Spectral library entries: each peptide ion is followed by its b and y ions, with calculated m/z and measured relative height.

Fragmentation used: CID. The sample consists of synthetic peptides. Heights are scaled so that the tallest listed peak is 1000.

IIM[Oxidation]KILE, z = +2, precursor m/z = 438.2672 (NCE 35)
148.06; 90 "y1" / 227.18; 230 "b2" / 261.14; 100 "y2" / 364.74; 50 "b6^2" / 374.23; 70 "y3" / 381.73; 180 "y6^2"
502.32; 140 "y4" / 615.39; 100 "b5" / 649.36; 1000 "y5" / 728.47; 260 "b6" / 762.44; 90 "y6"

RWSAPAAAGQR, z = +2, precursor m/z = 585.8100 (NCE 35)
175.12; 192 "y1" / 299.66; 38 "b5^2" / 303.18; 38 "y2" / 335.69; 38 "y7^2" / 343.19; 192 "b2" / 360.20; 38 "y3"
370.70; 77 "b7^2" / 371.20; 115 "y8^2" / 406.21; 115 "b8^2" / 414.72; 192 "y9^2" / 430.22; 77 "b3" / 431.24; 115 "y4"
434.72; 77 "b9^2" / 501.26; 308 "b4" / 502.27; 154 "y5" / 573.31; 115 "y6" / 669.35; 231 "b6" / 670.36; 500 "y7"
740.38; 539 "b7" / 741.40; 346 "y8" / 811.42; 577 "b8" / 828.43; 577 "y9" / 868.44; 269 "b9" / 996.50; 539 "b10"
1014.51; 1000 "y10"

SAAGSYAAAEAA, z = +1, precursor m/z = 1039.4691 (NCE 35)
503.25; 43 "y6" / 537.23; 21 "b6" / 608.27; 65 "b7" / 666.31; 32 "y7" / 679.30; 108 "b8" / 750.34; 172 "b9"
810.36; 21 "y9" / 879.38; 667 "b10" / 881.40; 54 "y10" / 950.42; 1000 "b11" / 952.44; 43 "y11"

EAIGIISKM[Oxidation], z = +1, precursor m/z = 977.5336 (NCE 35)
294.15; 189 "y2" / 314.17; 76 "b3" / 371.19; 434 "b4" / 381.18; 924 "y3" / 484.28; 1000 "b5" / 494.26; 623 "y4"
597.36; 755 "b6" / 607.35; 113 "y5" / 664.37; 736 "y6" / 684.39; 434 "b7" / 777.45; 509 "y7" / 812.49; 868 "b8"
848.49; 189 "y8"

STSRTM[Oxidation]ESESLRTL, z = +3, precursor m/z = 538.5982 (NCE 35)
189.09; 55 "b2" / 233.15; 44 "y2" / 276.12; 11 "b3" / 295.19; 33 "y5^2" / 340.66; 22 "b6^2" / 359.71; 22 "y6^2"
389.25; 176 "y3" / 403.22; 55 "y7^2" / 405.18; 132 "b7^2" / 432.22; 55 "b4" / 448.69; 417 "b8^2" / 467.75; 88 "y8^2"
502.33; 275 "y4" / 513.21; 615 "b9^2" / 556.73; 143 "b10^2" / 589.37; 813 "y5" / 591.79; 77 "y10^2" / 613.27; 66 "b11^2"
669.84; 44 "y11^2" / 680.30; 55 "b6" / 691.32; 231 "b12^2" / 713.35; 1000 "y12^2" / 718.41; 363 "y6" / 741.85; 308 "b13^2"
763.88; 55 "y13^2" / 805.44; 110 "y7" / 809.35; 88 "b7" / 896.38; 44 "b8" / 934.48; 33 "y8" / 1025.42; 22 "b9"

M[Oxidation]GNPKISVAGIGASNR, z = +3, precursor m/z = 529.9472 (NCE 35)
175.12; 20 "y1" / 205.06; 30 "b2" / 272.63; 10 "b5^2" / 289.16; 80 "y2" / 309.17; 60 "y6^2" / 319.11; 50 "b3"
329.17; 10 "b6^2" / 337.68; 70 "y7^2" / 372.69; 10 "b7^2" / 373.20; 60 "y8^2" / 376.19; 190 "y3" / 416.16; 10 "b4"
422.74; 60 "y9^2" / 447.23; 300 "y4" / 457.74; 240 "b9^2" / 466.25; 20 "y10^2" / 486.25; 520 "b10^2" / 504.25; 1000 "y5"
522.79; 20 "y11^2" / 542.79; 270 "b11^2" / 571.31; 530 "b12^2" / 606.82; 180 "b13^2" / 617.34; 70 "y6" / 635.37; 60 "y13^2"
650.34; 160 "b14^2" / 657.34; 50 "b6" / 674.36; 170 "y7" / 692.39; 30 "y14^2" / 707.36; 30 "b15^2" / 720.90; 20 "y15^2"
744.37; 30 "b7" / 745.40; 50 "y8" / 843.44; 50 "b8" / 844.46; 30 "y9" / 914.48; 60 "b9" / 971.50; 270 "b10"

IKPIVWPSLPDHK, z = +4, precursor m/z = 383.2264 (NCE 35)
142.59; 20 "y2^2" / 242.19; 50 "b2" / 248.63; 120 "y4^2" / 265.14; 250 "y7^3" / 276.20; 70 "b5^2" / 284.17; 110 "y2"
327.17; 200 "y8^3" / 348.69; 20 "y6^2" / 360.19; 40 "y9^3" / 369.24; 470 "b6^2" / 397.21; 1000 "y7^2" / 397.89; 100 "y10^3"
399.20; 10 "y3" / 417.77; 20 "b7^2" / 430.24; 40 "y11^3" / 452.32; 110 "b4" / 461.28; 160 "b8^2" / 472.94; 150 "y12^3"
490.25; 480 "y8^2" / 496.25; 280 "y4" / 517.82; 30 "b9^2" / 539.79; 20 "y9^2" / 551.39; 110 "b5" / 609.34; 40 "y5"
696.37; 40 "y6" / 737.47; 40 "b6" / 793.42; 20 "y7"